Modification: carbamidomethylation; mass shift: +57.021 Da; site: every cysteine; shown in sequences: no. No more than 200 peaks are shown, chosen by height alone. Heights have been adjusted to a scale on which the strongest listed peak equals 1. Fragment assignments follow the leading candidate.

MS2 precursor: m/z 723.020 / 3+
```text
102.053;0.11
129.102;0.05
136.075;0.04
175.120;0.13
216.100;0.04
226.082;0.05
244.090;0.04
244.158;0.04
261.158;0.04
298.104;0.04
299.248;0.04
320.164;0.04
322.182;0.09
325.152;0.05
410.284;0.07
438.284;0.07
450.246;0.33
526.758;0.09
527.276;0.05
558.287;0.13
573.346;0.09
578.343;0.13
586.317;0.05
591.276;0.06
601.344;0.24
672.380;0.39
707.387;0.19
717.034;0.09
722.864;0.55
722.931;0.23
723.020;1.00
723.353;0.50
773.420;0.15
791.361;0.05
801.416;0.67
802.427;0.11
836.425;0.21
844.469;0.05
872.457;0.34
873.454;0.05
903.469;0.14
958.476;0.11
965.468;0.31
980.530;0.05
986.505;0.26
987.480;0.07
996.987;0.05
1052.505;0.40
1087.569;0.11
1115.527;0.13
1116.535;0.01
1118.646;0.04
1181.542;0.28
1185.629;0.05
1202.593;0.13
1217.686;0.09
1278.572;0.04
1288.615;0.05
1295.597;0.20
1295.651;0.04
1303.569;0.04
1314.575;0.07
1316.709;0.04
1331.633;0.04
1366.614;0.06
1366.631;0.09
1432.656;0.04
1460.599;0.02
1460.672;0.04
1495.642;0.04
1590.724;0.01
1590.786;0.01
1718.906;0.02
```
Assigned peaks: 175.120 y1, 322.182 y2, 450.246 y3, 578.343 y4, 707.387 y5, 836.425 y6, 965.468 y7, 1052.505 y8, 526.758 y8++, 1181.542 y9, 591.276 y9++, 1295.597 y10, 1366.631 y11, 1495.642 y12, 438.284 b4, 601.344 b5, 672.380 b6, 801.416 b7, 872.457 b8, 986.505 b9, 1115.527 b10, 558.287 b10++, 1202.593 b11, 1331.633 b12, 1460.672 b13, 996.987 b17++, 1278.572 y10-NH3, 1314.575 b12-NH3, 844.469 a8, 723.020 precursor+++, 136.075 imm. Y, 723.353 precursor+++ M+1, 873.454 b8 M+1, 1116.535 b10 M+1
Ranked matches:
1. RPLAYAEANESEEEKQFR	almost certain, 99%
Modified residues: none; Molecular formula: C93H143N27O33; Calculated mass: 2166.0342 Da; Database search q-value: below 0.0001; Precursor neutral mass: 2166.038 Da; Order not fixed by the main ion series: R1-A4

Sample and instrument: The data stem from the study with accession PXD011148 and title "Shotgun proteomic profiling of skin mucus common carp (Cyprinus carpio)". Material from Cyprinus carpio was analysed. Sample conditions: material: skin mucus; treatment: Ichthyophthirius multifiliis exposure by cohabitation; time: 9 days post-exposure; group: exposed 9 days. The protease here was trypsin. Run on TripleTOF 5600.